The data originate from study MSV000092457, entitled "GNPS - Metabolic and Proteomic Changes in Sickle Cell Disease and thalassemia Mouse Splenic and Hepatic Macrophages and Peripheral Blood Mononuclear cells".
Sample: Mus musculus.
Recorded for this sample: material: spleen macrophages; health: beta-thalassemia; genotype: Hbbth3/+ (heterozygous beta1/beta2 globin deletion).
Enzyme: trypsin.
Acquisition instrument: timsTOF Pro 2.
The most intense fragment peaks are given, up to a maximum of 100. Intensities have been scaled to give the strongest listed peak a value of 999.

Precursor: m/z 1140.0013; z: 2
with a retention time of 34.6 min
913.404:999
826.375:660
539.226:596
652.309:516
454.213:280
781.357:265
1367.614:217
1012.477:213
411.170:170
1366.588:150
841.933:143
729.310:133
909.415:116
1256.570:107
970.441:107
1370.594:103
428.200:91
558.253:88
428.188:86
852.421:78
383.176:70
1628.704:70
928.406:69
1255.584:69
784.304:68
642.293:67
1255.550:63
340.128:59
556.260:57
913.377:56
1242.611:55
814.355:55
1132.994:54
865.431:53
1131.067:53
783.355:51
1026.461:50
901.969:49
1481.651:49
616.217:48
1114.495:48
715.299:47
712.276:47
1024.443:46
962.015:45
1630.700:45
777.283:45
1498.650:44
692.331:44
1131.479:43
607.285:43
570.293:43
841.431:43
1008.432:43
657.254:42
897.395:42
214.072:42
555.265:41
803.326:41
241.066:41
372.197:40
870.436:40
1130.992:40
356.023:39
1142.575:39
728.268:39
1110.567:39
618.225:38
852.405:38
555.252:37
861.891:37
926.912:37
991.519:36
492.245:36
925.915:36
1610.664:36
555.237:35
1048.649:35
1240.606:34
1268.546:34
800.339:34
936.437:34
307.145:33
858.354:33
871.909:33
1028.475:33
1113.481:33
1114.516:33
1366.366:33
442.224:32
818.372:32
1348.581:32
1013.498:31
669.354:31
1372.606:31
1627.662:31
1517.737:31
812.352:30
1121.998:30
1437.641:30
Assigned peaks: {"307.15": "y2", "454.21": "y3", "555.27": "y4", "642.29": "y5", "729.31": "y6", "826.38": "y7", "913.40": "y8", "1012.48": "y9", "1255.55": "y11", "1370.59": "y12", "1498.65": "y13", "1627.66": "y14", "814.36": "y14²⁺", "970.44": "y17²⁺", "241.07": "b2", "340.13": "b3", "411.17": "b4", "539.23": "b5", "652.31": "b6", "781.36": "b7", "909.42": "b8", "1024.44": "b9", "1366.59": "b12", "1610.66": "y14-NH3", "861.89": "y15-H2O²⁺", "925.92": "y16-H2O²⁺", "1348.58": "b12-H2O", "383.18": "a4", "1130.99": "parent-H2O²⁺", "1131.48": "parent-NH3²⁺"}
Best match: C(pyrocam)PVAQLEQDDQVSPSSTFC(cam)K
Certainty: 75%